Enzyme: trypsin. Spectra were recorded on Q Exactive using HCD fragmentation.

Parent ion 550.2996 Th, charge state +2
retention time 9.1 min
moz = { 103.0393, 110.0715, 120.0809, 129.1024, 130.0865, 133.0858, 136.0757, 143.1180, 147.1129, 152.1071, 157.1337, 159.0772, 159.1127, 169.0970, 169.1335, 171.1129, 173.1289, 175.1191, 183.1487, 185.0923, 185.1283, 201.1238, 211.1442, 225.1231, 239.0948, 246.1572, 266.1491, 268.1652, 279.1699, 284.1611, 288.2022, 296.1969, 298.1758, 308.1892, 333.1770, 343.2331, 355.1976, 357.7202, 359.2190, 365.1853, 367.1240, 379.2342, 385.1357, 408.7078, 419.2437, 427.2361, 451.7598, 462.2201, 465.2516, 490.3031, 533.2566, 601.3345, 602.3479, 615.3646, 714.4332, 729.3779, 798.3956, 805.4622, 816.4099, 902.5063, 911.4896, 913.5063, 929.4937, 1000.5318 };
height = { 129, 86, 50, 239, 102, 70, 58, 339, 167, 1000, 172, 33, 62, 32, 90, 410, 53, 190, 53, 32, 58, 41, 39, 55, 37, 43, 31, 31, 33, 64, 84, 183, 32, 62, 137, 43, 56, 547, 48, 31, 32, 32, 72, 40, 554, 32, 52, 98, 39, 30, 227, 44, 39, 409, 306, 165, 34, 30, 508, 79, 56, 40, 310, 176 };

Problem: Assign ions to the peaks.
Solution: 147.1129 [y1], 333.1770 [y3], 462.2201 [y4], 533.2566 [y5], 729.3779 [y6], 816.4099 [y7], 408.7078 [y7++], 929.4937 [y8], 465.2516 [y8++], 1000.5318 [y9], 171.1129 [b2], 129.1024 [y1-H2O], 130.0865 [y1-NH3], 798.3956 [y7-H2O], 911.4896 [y8-H2O], 143.1180 [a2], 355.1976 [SK(cr)A internal]

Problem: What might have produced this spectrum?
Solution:
1) VALSK(cr)AEGEK [0.90]

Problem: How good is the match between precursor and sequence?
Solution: The mass error is -6.8 ppm, as the calculated m/z is 550.3033.

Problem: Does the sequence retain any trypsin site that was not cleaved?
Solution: The peptide contains none.